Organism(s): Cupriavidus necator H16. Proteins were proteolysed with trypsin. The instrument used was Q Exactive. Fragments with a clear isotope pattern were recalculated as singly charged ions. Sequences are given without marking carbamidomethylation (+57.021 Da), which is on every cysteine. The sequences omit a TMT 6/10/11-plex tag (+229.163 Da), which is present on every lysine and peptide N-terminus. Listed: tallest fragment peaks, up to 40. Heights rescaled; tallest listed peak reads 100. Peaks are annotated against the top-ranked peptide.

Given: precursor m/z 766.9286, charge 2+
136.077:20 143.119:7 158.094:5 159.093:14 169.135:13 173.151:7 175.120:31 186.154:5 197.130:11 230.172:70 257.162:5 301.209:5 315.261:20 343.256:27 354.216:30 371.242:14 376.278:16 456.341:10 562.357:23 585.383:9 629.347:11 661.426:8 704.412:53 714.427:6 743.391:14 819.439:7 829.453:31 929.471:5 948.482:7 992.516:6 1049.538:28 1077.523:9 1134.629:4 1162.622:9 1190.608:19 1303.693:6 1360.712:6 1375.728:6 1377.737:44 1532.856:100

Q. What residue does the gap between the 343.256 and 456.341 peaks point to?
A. Observed difference: 113.085. Matching residue: leucine or isoleucine (L/I). Residue mass: 113.084.

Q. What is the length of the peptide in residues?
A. Number of residues: 11.

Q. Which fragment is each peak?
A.
175.120	y1
371.242	y3
704.412	y6
819.439	y7
948.482	y8
1077.523	y9
1190.608	y10
343.256	b1
456.341	b2
585.383	b3
714.427	b4
829.453	b5
992.516	b6
1049.538	b7
1162.622	b8
158.094	y1-17
257.162	y2-17
354.216	y3-17
315.261	a1
1134.629	a8
1532.856	p
169.135	PV-28 internal
197.130	PV internal
136.077	immonium Y
230.172	intact tag

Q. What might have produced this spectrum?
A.
1) ILEEDYGIPVR: 99%

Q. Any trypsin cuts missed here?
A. No site was missed.

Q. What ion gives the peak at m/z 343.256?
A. m/z 343.256 represents b1, namely the first residue (I), charge 1+.

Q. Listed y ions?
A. y1, y3, y6, y7, y8, y9 and y10.